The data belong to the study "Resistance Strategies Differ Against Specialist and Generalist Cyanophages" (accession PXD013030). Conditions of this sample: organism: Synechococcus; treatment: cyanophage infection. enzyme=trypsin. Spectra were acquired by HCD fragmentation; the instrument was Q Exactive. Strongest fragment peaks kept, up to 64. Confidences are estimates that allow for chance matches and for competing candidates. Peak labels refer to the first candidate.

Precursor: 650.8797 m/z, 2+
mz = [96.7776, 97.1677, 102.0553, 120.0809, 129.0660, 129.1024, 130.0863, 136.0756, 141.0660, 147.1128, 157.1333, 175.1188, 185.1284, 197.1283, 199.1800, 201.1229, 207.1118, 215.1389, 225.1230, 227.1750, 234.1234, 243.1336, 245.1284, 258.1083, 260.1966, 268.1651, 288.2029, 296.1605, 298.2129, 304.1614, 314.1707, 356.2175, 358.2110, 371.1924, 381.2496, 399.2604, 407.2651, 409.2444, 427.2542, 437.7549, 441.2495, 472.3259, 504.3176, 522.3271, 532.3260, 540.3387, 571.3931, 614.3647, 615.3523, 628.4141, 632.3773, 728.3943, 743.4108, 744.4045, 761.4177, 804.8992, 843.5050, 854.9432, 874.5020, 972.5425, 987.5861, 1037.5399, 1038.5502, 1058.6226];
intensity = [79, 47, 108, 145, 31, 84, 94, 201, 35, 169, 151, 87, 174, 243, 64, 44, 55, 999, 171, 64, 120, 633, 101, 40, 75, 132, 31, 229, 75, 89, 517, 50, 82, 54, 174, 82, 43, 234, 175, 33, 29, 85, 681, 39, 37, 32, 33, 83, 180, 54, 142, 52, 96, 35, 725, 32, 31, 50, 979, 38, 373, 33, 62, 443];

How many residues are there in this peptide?
Residue count: 11.

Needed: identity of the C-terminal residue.
Lysine (K).

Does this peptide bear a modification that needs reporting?
No, none.

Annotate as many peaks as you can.
147.1128 → y1 +K
260.1966 → y2 +I
407.2651 → y3 +F
504.3176 → y4 +P
632.3773 → y5 +Q
761.4177 → y6 +E
874.5020 → y7 +L
437.7549 → y7 2+
987.5861 → y8 +L
1058.6226 → y9 +A
243.1336 → b2 +EL
314.1707 → b3 +A
427.2542 → b4 +L
540.3387 → b5 +L
129.1024 → y1-H2O
130.0863 → y1-NH3
615.3523 → y5-NH3
743.4108 → y6-H2O
225.1230 → b2-H2O
296.1605 → b3-H2O
409.2444 → b4-H2O
522.3271 → b5-H2O
102.0553 → a1
215.1389 → a2
399.2604 → a4
157.1333 → int(LA-CO)
185.1284 → int(LA)
199.1800 → int(LL-CO)
227.1750 → int(LL)
245.1284 → int(PF)
258.1083 → int(EQ)
298.2129 → int(LAL)
356.2175 → int(LLE)
358.2110 → int(PFI)
371.1924 → int(LEQ)
120.0809 → F immonium
744.4045 → y6-H2O isotope

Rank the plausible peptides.
ELALLEQPFIK
Chance of being right: 0.99
Alternative assignments: none